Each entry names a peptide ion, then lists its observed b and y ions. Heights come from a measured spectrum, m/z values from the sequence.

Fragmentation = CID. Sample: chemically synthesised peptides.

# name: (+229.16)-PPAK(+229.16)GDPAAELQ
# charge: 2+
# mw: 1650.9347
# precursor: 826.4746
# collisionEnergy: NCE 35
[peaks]
512.813,"1.000" b6++
696.898,"0.890" b10++
753.440,"0.690" b11++
1024.619,"0.550" b6+
628.330,"0.200" y6+
632.377,"0.160" b9++
596.858,"0.100" b8++
852.571,"0.030" b4+
1192.709,"0.020" b8+
1263.746,"0.020" b9+
1325.726,"0.020" y11+
1392.789,"0.020" b10+
909.592,"0.010" b5+
1157.636,"0.010" y9+
//

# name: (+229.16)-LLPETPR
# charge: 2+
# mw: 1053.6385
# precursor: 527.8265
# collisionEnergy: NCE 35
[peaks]
682.434,"1.000" b4+
373.219,"0.700" y3+
456.338,"0.650" b2+
599.315,"0.510" y5+
343.254,"0.430" b1+
783.481,"0.420" b5+
712.399,"0.370" y6+
175.119,"0.110" y1+
272.172,"0.080" y2+
880.534,"0.030" b6+
553.391,"0.020" b3+
502.262,"0.010" y4+
//

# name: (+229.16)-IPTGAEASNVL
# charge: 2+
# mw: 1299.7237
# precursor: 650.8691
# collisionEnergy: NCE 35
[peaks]
958.484,"1.000" y10+
343.254,"0.778" b1+
632.325,"0.222" y6+
869.493,"0.222" b7+
1070.568,"0.222" b9+
669.413,"0.111" b5+
798.456,"0.111" b6+
//

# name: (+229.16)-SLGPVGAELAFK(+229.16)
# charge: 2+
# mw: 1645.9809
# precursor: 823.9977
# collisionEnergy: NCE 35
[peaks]
1217.709,"1.000" y10+
376.276,"0.940" y1+
964.567,"0.930" y7+
523.344,"0.830" y2+
1160.688,"0.800" y9+
683.429,"0.720" b5+
487.308,"0.700" b3+
940.530,"0.670" b8+
707.465,"0.650" y4+
594.381,"0.590" y3+
317.202,"0.460" b1+
1124.651,"0.450" b10+
430.286,"0.440" b2+
836.508,"0.420" y5+
1271.720,"0.420" b11+
1053.614,"0.380" b9+
740.450,"0.320" b6+
1330.793,"0.310" y11+
811.488,"0.300" b7+
907.545,"0.230" y6+
1063.635,"0.130" y8+
580.847,"0.080" y9++
584.361,"0.070" b4+
609.358,"0.070" y10++
665.900,"0.060" y11++
454.276,"0.040" y6++
482.787,"0.020" y7++
532.321,"0.020" y8++
//

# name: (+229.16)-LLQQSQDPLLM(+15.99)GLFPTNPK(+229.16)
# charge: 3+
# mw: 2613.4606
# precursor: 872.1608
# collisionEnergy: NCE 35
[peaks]
785.472,"1.000" y5+
932.540,"0.270" y6+
473.328,"0.180" y2+
466.774,"0.090" y6++
844.468,"0.090" y13++
1042.573,"0.080" b7+
393.240,"0.070" y5++
376.276,"0.060" y1+
1365.794,"0.060" b10+
456.338,"0.050" b2+
1252.710,"0.050" b9+
1682.935,"0.050" b13+
1830.003,"0.050" b14+
712.456,"0.040" b4+
927.546,"0.040" b6+
343.254,"0.030" b1+
587.371,"0.030" y3+
625.344,"0.030" y9++
551.827,"0.020" y8++
584.397,"0.020" b3+
681.886,"0.020" y10++
799.488,"0.020" b5+
1102.646,"0.020" y8+
1249.681,"0.020" y9+
688.419,"0.010" y4+
1045.624,"0.010" y7+
1512.829,"0.010" b11+
//

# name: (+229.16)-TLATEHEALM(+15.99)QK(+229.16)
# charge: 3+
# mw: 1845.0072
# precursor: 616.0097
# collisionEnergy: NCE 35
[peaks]
541.788,"1.000" b8++
506.269,"0.739" b7++
598.330,"0.493" b9++
441.748,"0.406" b6++
504.334,"0.377" y2+
651.370,"0.362" y3+
671.847,"0.275" b10++
745.429,"0.261" b5+
835.491,"0.261" y5+
376.276,"0.246" y1+
764.454,"0.217" y4+
735.877,"0.130" b11++
551.300,"0.116" y7++
882.488,"0.101" b6+
964.534,"0.087" y6+
326.189,"0.043" y3++
515.339,"0.043" b3+
701.864,"0.043" y10++
382.731,"0.029" y4++
1011.531,"0.029" b7+
444.302,"0.014" b2+
758.406,"0.014" y11++
1082.568,"0.014" b8+
//

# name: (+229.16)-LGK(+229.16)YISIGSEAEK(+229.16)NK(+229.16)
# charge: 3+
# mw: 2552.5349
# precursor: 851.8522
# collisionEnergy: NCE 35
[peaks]
1089.641,"1.000" b14++
524.332,"0.833" y5++
1106.151,"0.667" y14++
424.292,"0.583" y3++
560.860,"0.583" b6++
1032.619,"0.583" b13++
376.276,"0.500" y1+
645.913,"0.500" b8++
753.950,"0.500" b10++
817.480,"0.500" y11++
1033.681,"0.500" b5+
1047.656,"0.500" y5+
689.429,"0.458" b9++
757.534,"0.458" b3+
1120.713,"0.458" b6+
517.344,"0.417" b5++
1320.752,"0.417" y8+
460.802,"0.375" b4++
617.402,"0.375" b7++
660.880,"0.375" y8++
789.469,"0.375" b11++
976.619,"0.375" y4+
490.319,"0.333" y2+
717.422,"0.333" y9++
760.938,"0.333" y10++
920.597,"0.333" b4+
899.012,"0.292" y12++
1077.641,"0.292" y13++
1233.797,"0.250" b7+
1506.893,"0.250" b10+
1520.868,"0.250" y10+
632.369,"0.208" y7++
1176.699,"0.208" y6+
488.813,"0.167" y4++
1706.973,"0.167" b12+
343.254,"0.125" b1+
588.853,"0.125" y6++
1263.731,"0.125" y7+
1290.819,"0.125" b8+
379.270,"0.083" b3++
1433.836,"0.083" y9+
400.276,"0.042" b2+
1377.851,"0.042" b9+
1633.953,"0.042" y11+
1797.016,"0.042" y12+
//

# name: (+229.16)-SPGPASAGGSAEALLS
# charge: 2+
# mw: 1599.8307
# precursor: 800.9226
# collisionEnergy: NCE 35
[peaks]
317.202,"1.000" b1+
1284.643,"1.000" y15+
639.366,"0.417" b5+
726.398,"0.417" b6+
747.388,"0.250" y8+
854.457,"0.250" b8+
1069.548,"0.250" b11+
1269.627,"0.250" b13+
414.255,"0.167" b2+
690.367,"0.167" y7+
998.510,"0.167" b10+
1198.590,"0.167" b12+
471.276,"0.083" b3+
568.329,"0.083" b4+
911.478,"0.083" b9+
962.479,"0.083" y11+
1130.569,"0.083" y13+
1382.711,"0.083" b14+
//

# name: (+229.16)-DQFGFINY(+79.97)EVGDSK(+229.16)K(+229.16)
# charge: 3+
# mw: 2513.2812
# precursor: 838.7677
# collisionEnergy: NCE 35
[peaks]
473.256,"1.000" b2+
410.786,"0.670" y3++
376.276,"0.280" y1+
820.566,"0.220" y3+
824.414,"0.160" b5+
947.989,"0.150" y12++
546.345,"0.130" y6++
1694.730,"0.130" b12+
345.197,"0.120" b1+
789.402,"0.120" y9++
937.498,"0.120" b6+
992.614,"0.100" y5+
1021.524,"0.100" y13++
496.811,"0.070" y5++
620.324,"0.070" b3+
919.479,"0.070" y11++
677.346,"0.060" b4+
732.381,"0.060" y8++
1051.541,"0.060" b7+
1091.682,"0.060" y6+
1070.014,"0.050" b14++
1085.553,"0.050" y14++
610.866,"0.040" y7++
733.534,"0.040" y2+
935.593,"0.040" y4+
1522.682,"0.040" b10+
468.300,"0.030" y4++
1423.613,"0.030" b9+
367.270,"0.020" y2++
1220.725,"0.020" y7+
1294.571,"0.010" b8+
//

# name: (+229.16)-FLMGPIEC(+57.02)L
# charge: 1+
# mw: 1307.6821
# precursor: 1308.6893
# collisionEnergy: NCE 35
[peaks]
1017.564,"1.000" b7+
621.363,"0.640" b3+
1177.595,"0.590" b8+
888.521,"0.480" b6+
678.385,"0.440" b4+
490.323,"0.340" b2+
932.458,"0.120" y8+
688.333,"0.110" y6+
377.239,"0.090" b1+
631.312,"0.080" y5+
819.374,"0.080" y7+
775.437,"0.070" b5+
//

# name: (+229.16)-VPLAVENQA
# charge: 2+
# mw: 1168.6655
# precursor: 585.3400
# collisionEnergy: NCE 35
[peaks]
709.481,"1.000" b5+
838.524,"0.429" b6+
329.239,"0.333" b1+
610.413,"0.317" b4+
841.441,"0.270" y8+
461.199,"0.222" y4+
539.375,"0.159" b3+
952.567,"0.143" b7+
332.156,"0.079" y3+
560.267,"0.079" y5+
426.291,"0.064" b2+
631.305,"0.064" y6+
218.114,"0.032" y2+
//

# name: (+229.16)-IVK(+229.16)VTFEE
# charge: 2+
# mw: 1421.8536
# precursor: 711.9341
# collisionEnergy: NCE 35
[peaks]
638.407,"1.000" b7++
500.352,"0.370" b5++
573.886,"0.320" b6++
1080.614,"0.190" y7+
449.828,"0.170" b4++
624.288,"0.150" y5+
343.254,"0.120" b1+
981.545,"0.110" y6+
442.323,"0.060" b2+
491.276,"0.060" y6++
799.581,"0.040" b3+
898.649,"0.040" b4+
999.697,"0.020" b5+
277.103,"0.010" y2+
540.811,"0.010" y7++
//

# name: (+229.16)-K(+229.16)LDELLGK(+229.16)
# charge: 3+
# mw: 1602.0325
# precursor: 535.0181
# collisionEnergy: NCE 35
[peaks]
408.273,"1.000" b3++
472.794,"0.270" b4++
585.879,"0.240" b6++
433.297,"0.230" y2+
788.508,"0.230" y5+
546.381,"0.130" y3+
659.465,"0.120" y4+
294.218,"0.040" b1++
376.276,"0.040" y1+
614.389,"0.040" b7++
350.760,"0.020" b2++
587.428,"0.020" b1+
903.535,"0.020" y6+
//